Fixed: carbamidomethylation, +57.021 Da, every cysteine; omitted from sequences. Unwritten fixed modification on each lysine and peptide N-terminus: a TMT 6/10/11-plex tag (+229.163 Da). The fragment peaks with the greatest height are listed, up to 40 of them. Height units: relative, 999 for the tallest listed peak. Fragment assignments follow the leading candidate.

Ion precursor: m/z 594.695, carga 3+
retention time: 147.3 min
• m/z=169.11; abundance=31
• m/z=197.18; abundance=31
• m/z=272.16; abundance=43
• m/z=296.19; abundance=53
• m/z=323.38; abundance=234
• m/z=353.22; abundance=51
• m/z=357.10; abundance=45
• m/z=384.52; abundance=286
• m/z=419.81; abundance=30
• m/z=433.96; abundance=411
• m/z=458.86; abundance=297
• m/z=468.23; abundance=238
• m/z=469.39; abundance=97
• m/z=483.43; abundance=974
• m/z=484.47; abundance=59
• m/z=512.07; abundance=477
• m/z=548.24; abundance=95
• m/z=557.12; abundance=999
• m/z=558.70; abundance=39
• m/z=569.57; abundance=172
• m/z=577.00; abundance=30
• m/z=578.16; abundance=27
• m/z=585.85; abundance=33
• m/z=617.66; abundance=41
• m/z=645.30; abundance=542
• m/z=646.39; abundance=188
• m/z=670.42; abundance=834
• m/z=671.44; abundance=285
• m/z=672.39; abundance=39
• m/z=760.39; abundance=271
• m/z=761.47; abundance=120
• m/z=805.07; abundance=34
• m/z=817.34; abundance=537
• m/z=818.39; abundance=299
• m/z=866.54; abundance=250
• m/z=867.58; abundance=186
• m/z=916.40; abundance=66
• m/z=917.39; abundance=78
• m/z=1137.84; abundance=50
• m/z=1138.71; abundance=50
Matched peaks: y10++ 557.12, b7++ 483.43, b4 670.42, y5 645.30, y7 817.34, b8++ 512.07, b6++ 433.96, y7 M+1 818.39, y8++ 458.86, b4 M+1 671.44, y6 760.39, b6 866.54, y5++ 323.38, y5 M+1 646.39, b9++ 569.57, y6 M+1 761.47, y4 548.24, y8 916.40, b9 1137.84
Candidates:
1. LTLIPVVGDPPLYR, very strong
Modifications: only the fixed ones
Elemental formula: C82[13C]4H141N18[15N]O21
Calculated monoisotopic mass: 1781.0654 Da
Explained intensity: 82%
Bond coverage: 6 of 13
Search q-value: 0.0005
Source protein: Protein kinase domain-containing protein (PAPYR_9050, A0ABQ8UAX5)
Protein positions: 76-89
Organism: Paratrimastix pyriformis
Neutral mass: 1781.063 Da
Cleavage: one end was not made by the enzyme

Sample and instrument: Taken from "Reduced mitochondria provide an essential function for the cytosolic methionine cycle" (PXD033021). Taxon: Paratrimastix pyriformis. Enzymatic digestion was performed using trypsin. Note that the data were acquired on Orbitrap Fusion with CID fragmentation. MS2 resolution: low (0.5 m/z tolerance).